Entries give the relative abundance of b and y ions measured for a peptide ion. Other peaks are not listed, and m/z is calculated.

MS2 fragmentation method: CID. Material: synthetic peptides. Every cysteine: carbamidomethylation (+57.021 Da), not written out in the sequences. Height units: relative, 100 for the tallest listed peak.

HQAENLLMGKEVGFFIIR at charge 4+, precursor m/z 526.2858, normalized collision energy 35
169.085 1 b3^2+
175.119 2 y1
201.147 3 y3^2+
233.606 3 b4^2+
266.125 1 b2
274.681 25 y4^2+
288.203 23 y2
290.627 2 b5^2+
337.162 1 b3
347.169 32 b6^2+
348.216 17 y5^2+
370.222 1 y9^3+
376.726 5 y6^2+
389.229 1 y10^3+
401.287 49 y3
403.711 47 b7^2+
417.877 1 b11^3+
426.261 2 y7^2+
432.909 14 y11^3+
450.899 3 b12^3+
466.204 2 b4
469.232 12 b8^2+
469.906 20 b13^3+
508.299 10 y13^3+
546.313 1 y14^3+
548.355 46 y4
554.829 1 y9^2+
561.790 2 b10^2+
580.247 25 b5
589.327 1 y15^3+
605.647 17 b16^3+
613.006 1 y16^3+
626.311 14 b11^2+
648.860 100 y11^2+
655.692 1 y17^3+
675.845 11 b12^2+
693.331 59 b6
695.424 15 y5
704.356 91 b13^2+
705.402 94 y12^2+
752.445 7 y6
761.944 1 y13^2+
777.890 91 b14^2+
806.416 19 b7
818.966 1 y14^2+
851.424 22 b15^2+
851.514 22 y7
883.487 1 y15^2+
907.967 1 b16^2+
937.456 4 b8
964.509 1 b17^2+
980.556 1 y8
994.477 1 b9
1122.572 1 b10
1165.673 1 y10

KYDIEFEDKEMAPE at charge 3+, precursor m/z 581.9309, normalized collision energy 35
204.100 1 b3^2+
245.113 20 y2
292.166 1 b2
316.150 3 y3
325.163 1 b5^2+
352.668 1 y6^2+
407.193 1 b3
410.181 1 y7^2+
447.191 1 y4
463.219 1 b7^2+
474.703 1 y8^2+
520.277 2 b4
548.237 2 y9^2+
576.233 1 y5
612.758 1 y10^2+
649.301 3 b10^2+
649.319 3 b5
669.300 1 y11^2+
704.328 2 y6
714.821 13 b11^2+
726.814 1 y12^2+
750.340 100 b12^2+
796.388 2 b6
798.866 8 b13^2+
808.345 2 y13^2+
819.355 2 y7
925.430 1 b7
948.398 1 y8
1040.457 1 b8
1095.466 1 y9
1297.595 1 b10

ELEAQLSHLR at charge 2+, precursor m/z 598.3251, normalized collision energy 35
175.119 7 y1
243.134 9 b2
288.203 19 y2
313.193 1 y5^2+
372.177 11 b3
377.222 6 y6^2+
412.741 17 y7^2+
425.262 60 y3
443.214 4 b4
477.262 49 y8^2+
511.269 1 b9^2+
512.294 100 y4
533.804 25 y9^2+
571.272 10 b5
625.378 79 y5
684.356 13 b6
753.437 60 y6
771.388 5 b7
824.474 70 y7
908.447 8 b8
953.516 38 y8
1021.531 19 b9
1066.600 4 y9

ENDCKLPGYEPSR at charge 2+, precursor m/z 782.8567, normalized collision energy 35
244.093 1 b2
262.151 1 y2
359.120 11 b3
359.204 11 y3
403.196 1 y7^2+
429.195 1 b7^2+
488.246 5 y4
519.150 2 b4
523.785 1 y9^2+
539.237 1 b9^2+
603.758 27 b10^2+
603.800 27 y10^2+
647.245 6 b5
651.310 3 y5
652.285 2 b11^2+
661.314 6 y11^2+
708.331 5 y6
718.335 10 y12^2+
760.329 30 b6
805.384 100 y7
857.382 1 b7
914.404 1 b8
918.468 22 y8
1046.563 4 y9
1077.467 3 b9
1206.510 8 b10
1206.594 8 y10
1303.562 1 b11
1321.620 1 y11
1390.594 1 b12
1435.663 1 y12

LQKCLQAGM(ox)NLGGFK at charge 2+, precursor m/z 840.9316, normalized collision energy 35
242.150 5 b2
294.181 2 y2
351.203 5 y3
370.245 8 b3
408.224 14 y4
420.208 5 y8^2+
450.242 6 b8^2+
519.755 1 y10^2+
521.308 8 y5
530.276 34 b4
576.298 9 y11^2+
635.351 26 y6
637.323 11 b11^2+
643.360 21 b5
656.313 9 y12^2+
694.345 50 b13^2+
720.360 100 y13^2+
767.879 28 b14^2+
771.418 16 b6
782.387 31 y7
784.390 12 y14^2+
910.445 51 y9
1038.504 28 y10
1046.512 1 b9
1151.588 24 y11
1160.555 5 b10
1273.639 10 b11
1311.618 32 y12
1330.661 4 b12
1387.682 8 b13
1439.713 11 y13
1534.750 12 b14

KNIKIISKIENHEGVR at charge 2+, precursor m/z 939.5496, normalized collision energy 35
274.187 1 y2
331.209 7 y3
356.229 9 b3
460.251 2 y4
477.244 1 y8^2+
484.324 11 b4
597.310 19 y5
597.408 19 b5
641.349 1 y11^2+
641.398 1 b11^2+
710.492 20 b6
711.353 25 y6
761.939 7 y13^2+
774.449 6 b13^2+
797.524 14 b7
818.481 18 y14^2+
840.396 33 y7
852.494 13 b15^2+
875.502 100 y15^2+
925.619 12 b8
953.480 44 y8
1038.703 19 b9
1081.575 22 y9
1167.746 15 b10
1168.607 72 y10
1281.691 78 y11
1281.789 78 b11
1394.775 35 y12
1418.848 7 b12
1522.870 6 y13
1547.890 14 b13
1635.954 1 y14
1703.980 11 b15

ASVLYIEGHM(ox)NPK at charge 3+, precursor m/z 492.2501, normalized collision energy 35
147.113 1 y1
159.076 4 b2
244.166 1 y2
253.126 1 y4^2+
258.145 4 b3
321.655 1 y5^2+
350.166 3 y6^2+
358.208 1 y3
371.229 10 b4
414.687 2 y7^2+
471.229 11 y8^2+
505.244 3 y4
534.292 2 b5
552.761 54 y9^2+
609.303 92 y10^2+
616.292 2 b11^2+
642.303 1 y5
647.376 1 b6
658.837 100 y11^2+
664.819 1 b12^2+
699.324 1 y6
702.353 16 y12^2+
776.419 1 b7
828.367 1 y7
941.451 1 y8